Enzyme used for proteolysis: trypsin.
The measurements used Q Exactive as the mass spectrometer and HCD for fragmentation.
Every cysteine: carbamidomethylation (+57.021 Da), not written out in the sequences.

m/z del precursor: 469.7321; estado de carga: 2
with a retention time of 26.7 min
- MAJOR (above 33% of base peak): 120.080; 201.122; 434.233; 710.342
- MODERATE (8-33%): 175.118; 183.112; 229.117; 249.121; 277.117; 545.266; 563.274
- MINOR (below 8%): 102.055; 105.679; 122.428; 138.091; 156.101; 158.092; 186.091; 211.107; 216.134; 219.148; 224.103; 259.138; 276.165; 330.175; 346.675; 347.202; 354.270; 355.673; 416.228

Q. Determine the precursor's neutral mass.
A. 937.450 Da = 2 × (m/z − 1.00728).

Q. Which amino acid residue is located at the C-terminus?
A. R = arginine.

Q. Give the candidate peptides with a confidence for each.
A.
1) EVFESATR: 0.99

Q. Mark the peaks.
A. {"a1": 102.055, "F immonium": 120.080, "y1-NH3": 158.092, "y1": 175.118, "a2": 201.122, "b2-H2O": 211.107, "b2": 229.117, "FE-CO internal": 249.121, "y2-NH3": 259.138, "y2": 276.165, "FE internal": 277.117, "y3-NH3": 330.175, "y3": 347.202, "y6++": 355.673, "y4": 434.233, "y5-H2O": 545.266, "y5": 563.274, "y6": 710.342}

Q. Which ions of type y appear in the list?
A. y1, y2, y3, y4, y5 and y6.

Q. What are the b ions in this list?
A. b2.